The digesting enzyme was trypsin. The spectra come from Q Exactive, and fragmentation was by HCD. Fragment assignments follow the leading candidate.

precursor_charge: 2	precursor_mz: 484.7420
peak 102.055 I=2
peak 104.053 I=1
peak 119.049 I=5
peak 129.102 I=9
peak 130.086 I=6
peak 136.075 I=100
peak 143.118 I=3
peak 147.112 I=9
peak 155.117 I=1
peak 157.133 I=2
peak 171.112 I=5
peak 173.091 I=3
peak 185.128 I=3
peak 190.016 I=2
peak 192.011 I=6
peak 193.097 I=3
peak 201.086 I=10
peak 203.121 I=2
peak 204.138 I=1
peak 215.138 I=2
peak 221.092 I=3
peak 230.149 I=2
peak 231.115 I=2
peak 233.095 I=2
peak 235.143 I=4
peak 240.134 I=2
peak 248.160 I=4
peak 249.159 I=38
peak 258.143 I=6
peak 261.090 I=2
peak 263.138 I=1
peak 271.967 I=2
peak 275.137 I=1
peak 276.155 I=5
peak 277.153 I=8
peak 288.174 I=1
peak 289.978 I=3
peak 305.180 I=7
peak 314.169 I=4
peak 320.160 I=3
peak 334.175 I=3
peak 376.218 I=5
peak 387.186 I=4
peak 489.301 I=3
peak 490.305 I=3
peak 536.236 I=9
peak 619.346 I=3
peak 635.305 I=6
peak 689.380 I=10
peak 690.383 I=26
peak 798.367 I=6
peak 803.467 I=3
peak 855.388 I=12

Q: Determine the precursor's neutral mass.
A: 967.469 Da, where the mass equals 2 times (m/z − 1.00728).

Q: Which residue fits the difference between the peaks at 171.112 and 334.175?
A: The interval measures 163.063 and matches tyrosine (Y), residue mass 163.063.

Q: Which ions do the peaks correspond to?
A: 136.08 imm(Y) | 855.39 y7 | 536.24 y4 | 147.11 y1 | 129.10 y1-H2O | 798.37 y6 | 258.14 y2-H2O | 130.09 y1-NH3 | 635.31 y5 | 276.16 y2 | 171.11 b2 | 235.14 int YV-CO | 387.19 y3-H2O | 193.10 int GY-CO | 334.18 b3 | 320.16 int GYV | 221.09 int GY | 143.12 a2 | 102.06 imm(E) | 203.12 int VM-CO | 231.12 int VM | 261.09 int ME | 233.10 int ME-CO | 104.05 imm(M) | 263.14 int YV

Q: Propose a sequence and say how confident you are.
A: LGYVMEEK
Reliability: confident
Probably co-isolated: YIAELAGTK [z=2] - 248.16 y2 | 277.15 b2 | 305.18 y3 | 376.22 y4 | 489.30 y5 | 689.38 y7